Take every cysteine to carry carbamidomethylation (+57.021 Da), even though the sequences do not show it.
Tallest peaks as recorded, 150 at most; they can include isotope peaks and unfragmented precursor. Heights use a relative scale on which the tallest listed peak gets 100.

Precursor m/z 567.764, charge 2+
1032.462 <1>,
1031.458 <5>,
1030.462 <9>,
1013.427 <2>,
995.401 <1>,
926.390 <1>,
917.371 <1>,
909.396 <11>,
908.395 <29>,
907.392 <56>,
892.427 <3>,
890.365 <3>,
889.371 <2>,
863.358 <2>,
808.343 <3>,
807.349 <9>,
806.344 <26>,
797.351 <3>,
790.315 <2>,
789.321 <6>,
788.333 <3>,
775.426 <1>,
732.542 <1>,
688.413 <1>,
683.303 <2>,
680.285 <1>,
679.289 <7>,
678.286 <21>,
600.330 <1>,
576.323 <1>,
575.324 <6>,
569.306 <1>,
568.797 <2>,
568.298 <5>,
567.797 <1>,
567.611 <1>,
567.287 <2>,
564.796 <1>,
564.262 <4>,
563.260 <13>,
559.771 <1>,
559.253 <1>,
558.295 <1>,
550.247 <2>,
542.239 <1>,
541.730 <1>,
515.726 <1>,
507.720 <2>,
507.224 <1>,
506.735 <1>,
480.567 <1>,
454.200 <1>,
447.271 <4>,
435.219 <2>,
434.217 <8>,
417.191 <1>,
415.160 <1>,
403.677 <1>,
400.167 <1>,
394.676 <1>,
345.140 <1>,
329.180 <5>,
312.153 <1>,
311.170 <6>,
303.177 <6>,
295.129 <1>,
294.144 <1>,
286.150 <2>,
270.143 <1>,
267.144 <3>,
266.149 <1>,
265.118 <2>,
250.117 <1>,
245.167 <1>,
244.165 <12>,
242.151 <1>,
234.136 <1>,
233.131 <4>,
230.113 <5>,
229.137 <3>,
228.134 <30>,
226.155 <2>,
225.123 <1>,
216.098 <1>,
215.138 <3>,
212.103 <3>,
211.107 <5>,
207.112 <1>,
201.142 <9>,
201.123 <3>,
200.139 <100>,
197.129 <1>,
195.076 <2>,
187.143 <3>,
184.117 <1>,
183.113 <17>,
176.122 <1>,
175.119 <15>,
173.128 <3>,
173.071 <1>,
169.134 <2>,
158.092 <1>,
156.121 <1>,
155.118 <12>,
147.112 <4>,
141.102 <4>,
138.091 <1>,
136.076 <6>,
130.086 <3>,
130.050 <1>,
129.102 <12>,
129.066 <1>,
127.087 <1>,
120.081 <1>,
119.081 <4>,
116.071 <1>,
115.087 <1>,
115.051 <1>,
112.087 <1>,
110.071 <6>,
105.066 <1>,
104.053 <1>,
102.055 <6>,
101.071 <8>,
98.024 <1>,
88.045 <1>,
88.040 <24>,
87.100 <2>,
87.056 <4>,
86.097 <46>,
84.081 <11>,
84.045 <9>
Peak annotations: 175.119 is y1 +R, 303.177 is y2 +Q, 434.217 is y3 +M, 563.260 is y4 +E, 678.286 is y5 +D, 806.344 is y6 +Q, 403.677 is y6^2, 907.392 is y7 +T, 454.200 is y7^2, 228.134 is b2 +NL, 329.180 is b3 +T, 158.092 is y1-NH3, 286.150 is y2-NH3, 417.191 is y3-NH3, 788.333 is y6-H2O, 789.321 is y6-NH3, 890.365 is y7-NH3, 211.107 is b2-NH3, 311.170 is b3-H2O, 312.153 is b3-NH3, 683.303 is b6-H2O, 87.056 is a1, 200.139 is a2, 559.253 is precursor-NH3^2, 187.143 is int LT-CO, 197.129 is int LT-H2O, 212.103 is int TQ-H2O, 215.138 is int LT, 230.113 is int TQ, 345.140 is int TQD, 84.045 is Imm-E-H2O, 86.097 is Imm-L/I, 88.040 is Imm-D, 101.071 is Imm-Q, 102.055 is Imm-E, 104.053 is Imm-M, 112.087 is Imm-R-NH3, 87.100 is Imm-L/I M+1, 176.122 is y1 M+1, 201.142 is a2 M+1, 229.137 is b2 M+1, 435.219 is y3 M+1, 564.262 is y4 M+1, 679.289 is y5 M+1, 807.349 is y6 M+1, 908.395 is y7 M+1, 909.396 is y7 M+2
Top hit: NLTQDEMQR
Confidence in the match: confident, 99%
Molecular formula: C44H75N15O18S
Explained intensity: 71%
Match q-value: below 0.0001
Taxon: Homo sapiens

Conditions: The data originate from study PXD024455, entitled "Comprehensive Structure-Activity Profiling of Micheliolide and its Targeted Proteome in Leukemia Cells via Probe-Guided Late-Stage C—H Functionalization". Sample origin: Homo sapiens. Sample conditions: strain: M9-ENL1; material: cell lysate; extract: neutravidin pull-down with biotinylated micheliolide probe. Enzyme used for proteolysis: trypsin. Precursors were fragmented using HCD; instrument: Q Exactive Plus.